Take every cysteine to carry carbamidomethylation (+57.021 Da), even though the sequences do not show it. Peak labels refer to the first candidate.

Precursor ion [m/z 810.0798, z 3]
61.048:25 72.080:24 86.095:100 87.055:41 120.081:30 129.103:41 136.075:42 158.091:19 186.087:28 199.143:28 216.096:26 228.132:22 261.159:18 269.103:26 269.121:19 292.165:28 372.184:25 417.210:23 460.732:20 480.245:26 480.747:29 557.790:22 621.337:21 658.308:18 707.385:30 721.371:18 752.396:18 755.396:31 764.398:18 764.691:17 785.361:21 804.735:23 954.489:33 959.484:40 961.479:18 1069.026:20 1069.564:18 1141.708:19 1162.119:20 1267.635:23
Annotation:
y6: 785.36
y17 2+: 1069.03
b2: 292.17
y1-NH3: 158.09
b11-H2O 2+: 721.37
imm(L/I): 86.10
imm(F): 120.08
imm(Y): 136.08
Peptide: YKLFQQQQFTFIAALEHCR
Confidence in the match: possible
Competing matches: none found

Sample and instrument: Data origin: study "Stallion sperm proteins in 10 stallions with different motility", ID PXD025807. organism=Equus caballus. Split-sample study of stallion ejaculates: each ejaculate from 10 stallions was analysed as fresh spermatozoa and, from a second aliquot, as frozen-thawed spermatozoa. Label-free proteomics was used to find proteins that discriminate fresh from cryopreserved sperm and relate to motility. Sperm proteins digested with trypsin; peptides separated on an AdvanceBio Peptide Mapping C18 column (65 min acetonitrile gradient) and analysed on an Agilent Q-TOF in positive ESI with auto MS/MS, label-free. The sample: material: spermatozoa; method: reversed-phase UHPLC, positive ESI, Q-TOF, auto MS/MS, label-free. Enzyme: trypsin. The peptide ions were fragmented by CID.